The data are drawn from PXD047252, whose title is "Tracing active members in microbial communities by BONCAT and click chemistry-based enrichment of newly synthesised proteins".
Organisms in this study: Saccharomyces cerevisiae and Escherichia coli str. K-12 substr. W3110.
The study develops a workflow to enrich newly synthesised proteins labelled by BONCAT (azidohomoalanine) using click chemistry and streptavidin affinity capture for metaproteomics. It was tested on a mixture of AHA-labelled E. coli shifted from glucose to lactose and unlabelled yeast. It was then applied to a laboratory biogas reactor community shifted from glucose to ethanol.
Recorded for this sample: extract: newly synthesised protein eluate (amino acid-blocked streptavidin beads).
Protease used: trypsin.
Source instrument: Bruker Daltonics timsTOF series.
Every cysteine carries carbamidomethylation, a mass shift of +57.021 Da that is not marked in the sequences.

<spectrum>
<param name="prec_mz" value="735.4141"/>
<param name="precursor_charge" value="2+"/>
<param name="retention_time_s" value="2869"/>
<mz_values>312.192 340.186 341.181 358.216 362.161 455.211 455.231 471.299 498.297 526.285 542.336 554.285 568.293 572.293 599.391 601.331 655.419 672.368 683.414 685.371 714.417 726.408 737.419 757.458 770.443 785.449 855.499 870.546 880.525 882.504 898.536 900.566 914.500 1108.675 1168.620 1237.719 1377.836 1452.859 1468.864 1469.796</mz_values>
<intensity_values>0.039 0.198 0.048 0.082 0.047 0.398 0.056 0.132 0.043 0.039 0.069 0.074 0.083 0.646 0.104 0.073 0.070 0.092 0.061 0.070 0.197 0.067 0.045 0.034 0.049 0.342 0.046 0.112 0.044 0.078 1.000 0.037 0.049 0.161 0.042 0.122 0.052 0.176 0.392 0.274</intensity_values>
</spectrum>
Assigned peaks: {"y3 +EDV": 362.161, "y5 +PI": 572.293, "y6 +L": 685.371, "b6": 672.368, "b7 +L": 785.449, "b8 +L": 898.536, "b9²⁺ +P": 498.297, "b10 +I": 1108.675, "b11 +E": 1237.719, "y5-H2O": 554.285, "b8-H2O": 880.525, "a7": 757.458, "a8": 870.546, "prec-H2O²⁺": 726.408, "internal PIE": 340.186, "internal DKP": 341.181, "internal PIED": 455.211}
Proposed peptides:
* AIDKPFLLPIEDV (0.99)
Modified residues: none; Explained intensity: 61%; Bonds covered: 6 of 12; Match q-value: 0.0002; Source protein: Elongation factor Tu (tufA, P0A6N3); Species: Escherichia coli; Observed mass: 1468.814 Da; Specificity: one end was not made by the enzyme